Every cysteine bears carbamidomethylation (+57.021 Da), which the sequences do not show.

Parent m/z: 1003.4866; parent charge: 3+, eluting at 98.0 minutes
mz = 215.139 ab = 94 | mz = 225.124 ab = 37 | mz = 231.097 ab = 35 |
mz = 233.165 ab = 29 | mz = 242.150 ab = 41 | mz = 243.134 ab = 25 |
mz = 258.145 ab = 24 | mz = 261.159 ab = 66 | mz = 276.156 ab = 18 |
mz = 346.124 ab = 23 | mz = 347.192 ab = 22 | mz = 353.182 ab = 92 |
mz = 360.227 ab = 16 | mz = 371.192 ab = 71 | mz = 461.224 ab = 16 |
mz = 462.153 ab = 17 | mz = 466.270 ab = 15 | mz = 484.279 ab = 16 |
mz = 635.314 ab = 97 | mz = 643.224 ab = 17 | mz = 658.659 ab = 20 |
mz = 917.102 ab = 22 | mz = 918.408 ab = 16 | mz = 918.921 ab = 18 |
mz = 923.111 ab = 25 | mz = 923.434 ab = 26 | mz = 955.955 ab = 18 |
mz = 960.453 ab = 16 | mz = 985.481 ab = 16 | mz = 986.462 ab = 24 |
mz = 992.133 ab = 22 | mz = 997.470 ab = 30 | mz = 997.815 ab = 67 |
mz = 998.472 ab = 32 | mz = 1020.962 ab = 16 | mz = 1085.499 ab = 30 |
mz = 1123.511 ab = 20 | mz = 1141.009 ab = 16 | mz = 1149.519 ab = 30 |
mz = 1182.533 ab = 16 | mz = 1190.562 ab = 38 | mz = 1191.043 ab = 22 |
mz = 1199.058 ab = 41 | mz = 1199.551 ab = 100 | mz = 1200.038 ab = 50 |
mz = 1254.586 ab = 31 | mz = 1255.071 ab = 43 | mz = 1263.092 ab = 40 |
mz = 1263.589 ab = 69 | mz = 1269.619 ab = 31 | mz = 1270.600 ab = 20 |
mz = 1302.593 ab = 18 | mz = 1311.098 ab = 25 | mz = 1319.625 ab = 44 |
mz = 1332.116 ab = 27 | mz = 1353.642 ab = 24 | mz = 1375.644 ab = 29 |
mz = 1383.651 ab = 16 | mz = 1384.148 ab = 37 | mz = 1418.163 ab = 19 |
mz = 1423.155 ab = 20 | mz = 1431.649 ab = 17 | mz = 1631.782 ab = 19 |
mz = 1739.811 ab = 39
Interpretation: ELQLQVEEEQRNGADTREQFFNAEK - 90%
PTMs: none | Molecular formula: C127H198N38O47 | Calculated monoisotopic mass: 3007.4272 Da | Mass error: +3.6 ppm | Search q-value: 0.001 | Source protein: Myosin-4 (unc-54, P02566) | Protein positions: 1661-1685 | Stretches of unproven order: E1-L2, Q10-D15, T16-N22
Fragment ions: y2 276.16; y3 347.19; y10 1269.62; y10++ 635.31; y16++ 955.96; y19++ 1149.52; y20++ 1199.06; y21++ 1263.09; y22++ 1319.63; y23++ 1383.65; b2 243.13; b3 371.19; b4 484.28; b15 1739.81; b24++ 1431.65; y2-H2O 258.15; y19-NH3++ 1141.01; y21-NH3++ 1254.59; y22-NH3++ 1311.10; b2-H2O 225.12; b3-H2O 353.18; b4-H2O 466.27; b24-NH3++ 1423.16; a2 215.14; prec-H2O+++ 997.47; prec-NH3+++ 997.82; internal LQ 242.15; y20++ iso1 1199.55; y21++ iso1 1263.59; y23++ iso1 1384.15

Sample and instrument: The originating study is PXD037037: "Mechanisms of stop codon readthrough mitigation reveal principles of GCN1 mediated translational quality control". The study's record names Caenorhabditis elegans and Homo sapiens. The peptides result from digestion with trypsin. Spectra were acquired by HCD fragmentation; the instrument was Q Exactive HF.